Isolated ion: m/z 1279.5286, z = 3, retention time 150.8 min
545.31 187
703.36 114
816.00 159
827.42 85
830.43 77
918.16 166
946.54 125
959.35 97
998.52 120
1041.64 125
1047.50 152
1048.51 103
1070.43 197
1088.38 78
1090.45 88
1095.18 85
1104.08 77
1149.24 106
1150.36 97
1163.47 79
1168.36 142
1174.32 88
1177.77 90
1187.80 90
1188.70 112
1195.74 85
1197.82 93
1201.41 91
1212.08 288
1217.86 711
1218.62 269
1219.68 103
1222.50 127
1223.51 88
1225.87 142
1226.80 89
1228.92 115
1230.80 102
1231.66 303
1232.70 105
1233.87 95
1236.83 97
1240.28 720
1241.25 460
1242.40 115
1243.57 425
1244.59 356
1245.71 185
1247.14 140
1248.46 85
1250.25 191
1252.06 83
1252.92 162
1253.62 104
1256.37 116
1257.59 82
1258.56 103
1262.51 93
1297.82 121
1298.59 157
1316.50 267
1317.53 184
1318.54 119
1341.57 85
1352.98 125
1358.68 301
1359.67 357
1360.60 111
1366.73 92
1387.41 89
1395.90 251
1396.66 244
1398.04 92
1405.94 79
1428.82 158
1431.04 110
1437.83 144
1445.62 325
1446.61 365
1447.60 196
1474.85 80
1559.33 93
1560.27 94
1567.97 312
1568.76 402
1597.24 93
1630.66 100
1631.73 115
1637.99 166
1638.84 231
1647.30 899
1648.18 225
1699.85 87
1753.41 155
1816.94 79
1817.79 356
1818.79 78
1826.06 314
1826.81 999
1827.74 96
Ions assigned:
545.31	y_5
703.36	y_7
816.00	b_14++
918.16	b_16++
946.54	y_9
959.35	b_8
1041.64	b_18++
1047.50	y_10
1048.51	y_10 M+1
1088.38	b_9
1104.08	y_21++
1240.28	b_22++
1243.57	y_12
1244.59	y_12 M+1
1297.82	b_23++
1298.59	b_11-H2O
1316.50	b_11
1317.53	b_11 M+1
1358.68	y_13
1395.90	b_25++
1445.62	b_12
1474.85	b_27++
1567.97	b_28++
1630.66	b_14
1631.73	b_14 M+1
1826.06	b_33++
First choice: GC[Carbamidomethyl]HESC[Carbamidomethyl]LDEEVEGQGFC[Carbamidomethyl]SGPGWDPVTGWGTPNFPA 0.90
Mods: carbamidomethylation on C2, carbamidomethylation on C6 and carbamidomethylation on C17; Formula: C165H230N44O57S3; Calculated monoisotopic mass: 3835.5614 Da; Error: +0.7 ppm; Share of listed intensity explained: 30%; Bond coverage: 15 of 34; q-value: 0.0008; Protein: Tripeptidyl-peptidase 1 (TPP1, O14773); Position in protein: 521-555; Protein's organism: Homo sapiens; Precursor neutral mass: 3835.564 Da; Termini: one end was not made by the enzyme

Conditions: Source organism: Homo sapiens. The sample: method: Orbitrap Fusion Lumos, trypsin digest, CID. For digestion, trypsin was used. The fragments were produced by CID. Fragment tolerance: 0.5 m/z.